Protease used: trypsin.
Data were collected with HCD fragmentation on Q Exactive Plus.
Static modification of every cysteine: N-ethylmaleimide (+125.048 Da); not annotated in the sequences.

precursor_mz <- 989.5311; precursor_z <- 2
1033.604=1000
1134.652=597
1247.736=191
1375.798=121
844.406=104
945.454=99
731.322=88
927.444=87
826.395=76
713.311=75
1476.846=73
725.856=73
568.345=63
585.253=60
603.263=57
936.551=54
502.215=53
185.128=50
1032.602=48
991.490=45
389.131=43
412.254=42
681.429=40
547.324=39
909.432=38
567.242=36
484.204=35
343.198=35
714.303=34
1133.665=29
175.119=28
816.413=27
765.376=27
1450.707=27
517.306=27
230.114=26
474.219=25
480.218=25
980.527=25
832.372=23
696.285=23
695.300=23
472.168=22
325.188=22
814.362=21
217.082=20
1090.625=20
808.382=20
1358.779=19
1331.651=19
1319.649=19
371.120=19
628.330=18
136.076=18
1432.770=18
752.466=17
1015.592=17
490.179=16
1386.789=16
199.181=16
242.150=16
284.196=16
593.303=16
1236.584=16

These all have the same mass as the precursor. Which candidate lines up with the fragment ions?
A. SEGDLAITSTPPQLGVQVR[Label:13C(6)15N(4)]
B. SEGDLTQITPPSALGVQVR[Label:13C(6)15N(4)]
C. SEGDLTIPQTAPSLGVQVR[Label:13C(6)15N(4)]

Choose B, SEGDLTQITPPSALGVQVR[Label:13C(6)15N(4)]. Ion types: b and y; matched: 9 for A, 20 for B and 12 for C.

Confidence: 99%
Peak labels: 1033.604 y10 | 1134.652 y11 | 1247.736 y12 | 1375.798 y13 | 844.406 b8 | 945.454 b9 | 731.322 b7 | 927.444 b9-H2O | 826.395 b8-H2O | 713.311 b7-H2O | 1476.846 y14 | 568.345 y5 | 585.253 b6-H2O | 603.263 b6 | 936.551 y9 | 502.215 b5 | 185.128 y1 | 389.131 b4 | 412.254 y3 | 681.429 y6 | 484.204 b5-H2O | 343.198 LTQ internal | 816.413 a8 | 1450.707 b15-NH3 | 517.306 y10^2 | 230.114 TQ internal | 474.219 a5 | 980.527 precursor-H2O^2 | 325.188 LTQ-H2O internal | 217.082 b2 | 1358.779 y13-NH3 | 371.120 b4-H2O | 752.466 y7 | 1015.592 y10-H2O | 242.150 QI internal | 284.196 y2